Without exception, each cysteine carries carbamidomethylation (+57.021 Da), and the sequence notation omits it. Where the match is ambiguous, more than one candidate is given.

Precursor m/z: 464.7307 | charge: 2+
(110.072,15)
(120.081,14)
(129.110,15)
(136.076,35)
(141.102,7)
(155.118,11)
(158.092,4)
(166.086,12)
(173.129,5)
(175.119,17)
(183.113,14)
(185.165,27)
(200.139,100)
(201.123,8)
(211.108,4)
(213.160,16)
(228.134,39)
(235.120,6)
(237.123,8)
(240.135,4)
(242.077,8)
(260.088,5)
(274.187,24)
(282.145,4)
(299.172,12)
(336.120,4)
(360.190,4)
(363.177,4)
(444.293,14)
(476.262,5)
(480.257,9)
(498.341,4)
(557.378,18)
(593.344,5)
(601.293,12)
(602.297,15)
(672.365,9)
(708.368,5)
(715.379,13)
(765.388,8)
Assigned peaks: 120.081: Imm-F; 136.076: Imm-Y; 158.092: y1-NH3; 175.119: y1; 336.120: b3; 480.257: y4; 593.344: y5; 708.368: y6; 765.388: y7
First choice: YGDISAFR
Assignment confidence: good
Alternative assignments: none in contention
Modified residues: none
Calculated mass: 927.4450 Da
Explained intensity: 19%
Taxon: Homo sapiens
Termini: one end was not made by the enzyme

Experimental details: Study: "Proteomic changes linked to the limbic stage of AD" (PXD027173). Species sampled: Homo sapiens. Enzymatic digestion was performed using trypsin. Fragmentation by HCD; spectra measured on Q Exactive HF.